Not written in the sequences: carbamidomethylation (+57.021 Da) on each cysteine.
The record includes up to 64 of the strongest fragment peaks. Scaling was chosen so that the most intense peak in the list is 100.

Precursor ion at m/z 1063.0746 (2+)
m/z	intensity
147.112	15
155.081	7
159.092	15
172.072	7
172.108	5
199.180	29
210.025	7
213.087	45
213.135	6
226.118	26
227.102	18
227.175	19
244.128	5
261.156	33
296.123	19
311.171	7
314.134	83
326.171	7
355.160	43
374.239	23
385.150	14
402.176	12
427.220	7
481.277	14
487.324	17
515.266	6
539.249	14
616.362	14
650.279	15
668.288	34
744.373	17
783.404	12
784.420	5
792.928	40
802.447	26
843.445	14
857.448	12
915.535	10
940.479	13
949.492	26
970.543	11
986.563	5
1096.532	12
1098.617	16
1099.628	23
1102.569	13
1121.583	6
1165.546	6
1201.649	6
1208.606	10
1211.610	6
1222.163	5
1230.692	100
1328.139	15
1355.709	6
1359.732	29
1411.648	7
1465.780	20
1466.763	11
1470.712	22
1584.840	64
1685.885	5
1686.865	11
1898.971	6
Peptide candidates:
* ILPDTPQEPFALWEILNK at M+1, probable, 90%
Calculated mass: 2123.1303 Da; Intensity explained: 70%; Taxon: Homo sapiens; Residues the ladder does not order: P3-D4, P6-Q7, P9-F10
Assigned peaks: [(1230.692, "y10"), (314.134, "internal PDT"), (1584.840, "y13"), (213.087, "internal PD"), (355.160, "internal PQE"), (792.928, "y13^2"), (668.288, "internal PDTPQE"), (261.156, "y2"), (1359.732, "y11"), (199.180, "a2"), (802.447, "y6"), (226.118, "internal PQ"), (949.492, "y16^2"), (374.239, "y3"), (227.175, "b2"), (296.123, "internal PDT-18"), (227.102, "internal EP"), (487.324, "y4"), (744.373, "internal PFALWE"), (159.092, "W immonium"), (147.112, "y1"), (843.445, "y14^2"), (539.249, "internal PDTPQ"), (616.362, "y5"), (940.479, "y16-18^2"), (915.535, "y7"), (326.171, "internal LPD"), (427.220, "internal LPDT"), (1685.885, "y14"), (986.563, "y8"), (244.128, "y2-17")]

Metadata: This sample is of Homo sapiens origin. The sample: material: lung tissue; clinical group: lung adenocarcinoma tumor; method: nanoLC-MS/MS, Q Exactive Plus, data-dependent, label-free. Proteolysis: trypsin. Frag. method: HCD.